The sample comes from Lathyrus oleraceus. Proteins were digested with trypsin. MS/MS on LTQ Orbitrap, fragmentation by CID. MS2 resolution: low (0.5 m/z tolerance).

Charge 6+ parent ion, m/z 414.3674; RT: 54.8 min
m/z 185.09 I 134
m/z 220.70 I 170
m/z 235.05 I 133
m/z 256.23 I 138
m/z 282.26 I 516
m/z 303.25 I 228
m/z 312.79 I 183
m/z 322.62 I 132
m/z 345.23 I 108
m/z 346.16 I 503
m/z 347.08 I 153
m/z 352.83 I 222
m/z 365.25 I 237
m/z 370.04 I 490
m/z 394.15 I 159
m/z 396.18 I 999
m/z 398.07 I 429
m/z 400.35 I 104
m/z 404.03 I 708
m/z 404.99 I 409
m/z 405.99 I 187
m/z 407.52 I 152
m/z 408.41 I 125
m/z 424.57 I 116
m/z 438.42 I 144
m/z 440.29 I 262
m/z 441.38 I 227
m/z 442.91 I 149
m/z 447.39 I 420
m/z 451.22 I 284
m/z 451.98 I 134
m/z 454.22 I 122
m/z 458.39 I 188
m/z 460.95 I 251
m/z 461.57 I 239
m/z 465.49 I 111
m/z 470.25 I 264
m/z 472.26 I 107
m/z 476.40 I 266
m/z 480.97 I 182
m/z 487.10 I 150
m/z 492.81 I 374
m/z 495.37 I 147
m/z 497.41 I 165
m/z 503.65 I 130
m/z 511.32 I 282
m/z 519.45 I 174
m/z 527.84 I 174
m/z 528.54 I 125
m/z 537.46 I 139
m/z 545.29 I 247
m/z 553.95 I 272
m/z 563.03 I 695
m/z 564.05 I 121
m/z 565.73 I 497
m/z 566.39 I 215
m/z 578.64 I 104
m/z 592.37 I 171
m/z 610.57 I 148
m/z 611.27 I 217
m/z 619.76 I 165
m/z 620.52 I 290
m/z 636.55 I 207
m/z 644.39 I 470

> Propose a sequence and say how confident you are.
1) HRGPDWSGLHQHGDNYLAHQR: 0.99

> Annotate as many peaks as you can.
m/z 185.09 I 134 ?
m/z 220.70 I 170 ?
m/z 235.05 I 133 ?
m/z 256.23 I 138 ?
m/z 282.26 I 516 b_5++
m/z 303.25 I 228 y_2
m/z 312.79 I 183 ?
m/z 322.62 I 132 ?
m/z 345.23 I 108 ?
m/z 346.16 I 503 ?
m/z 347.08 I 153 ?
m/z 352.83 I 222 ?
m/z 365.25 I 237 ?
m/z 370.04 I 490 ?
m/z 394.15 I 159 ?
m/z 396.18 I 999 ?
m/z 398.07 I 429 ?
m/z 400.35 I 104 ?
m/z 404.03 I 708 ?
m/z 404.99 I 409 ?
m/z 405.99 I 187 ?
m/z 407.52 I 152 ?
m/z 408.41 I 125 ?
m/z 424.57 I 116 ?
m/z 438.42 I 144 ?
m/z 440.29 I 262 y_3
m/z 441.38 I 227 ?
m/z 442.91 I 149 ?
m/z 447.39 I 420 ?
m/z 451.22 I 284 ?
m/z 451.98 I 134 ?
m/z 454.22 I 122 ?
m/z 458.39 I 188 ?
m/z 460.95 I 251 ?
m/z 461.57 I 239 ?
m/z 465.49 I 111 ?
m/z 470.25 I 264 ?
m/z 472.26 I 107 ?
m/z 476.40 I 266 ?
m/z 480.97 I 182 ?
m/z 487.10 I 150 ?
m/z 492.81 I 374 y_12+++
m/z 495.37 I 147 ?
m/z 497.41 I 165 ?
m/z 503.65 I 130 ?
m/z 511.32 I 282 y_4
m/z 519.45 I 174 ?
m/z 527.84 I 174 ?
m/z 528.54 I 125 ?
m/z 537.46 I 139 ?
m/z 545.29 I 247 ?
m/z 553.95 I 272 ?
m/z 563.03 I 695 ?
m/z 564.05 I 121 ?
m/z 565.73 I 497 b_15+++
m/z 566.39 I 215 ?
m/z 578.64 I 104 ?
m/z 592.37 I 171 ?
m/z 610.57 I 148 ?
m/z 611.27 I 217 ?
m/z 619.76 I 165 ?
m/z 620.52 I 290 ?
m/z 636.55 I 207 b_11++
m/z 644.39 I 470 ?

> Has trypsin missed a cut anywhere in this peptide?
Yes, 1; the enzyme did not cut after R2.

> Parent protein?
Asparagine synthetase, nodule [glutamine-hydrolyzing] (AS1, P19251, Pisum sativum), residues 30 to 50 (not unique: other genes encoding it, 1).

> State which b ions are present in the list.
b5, b11 and b15.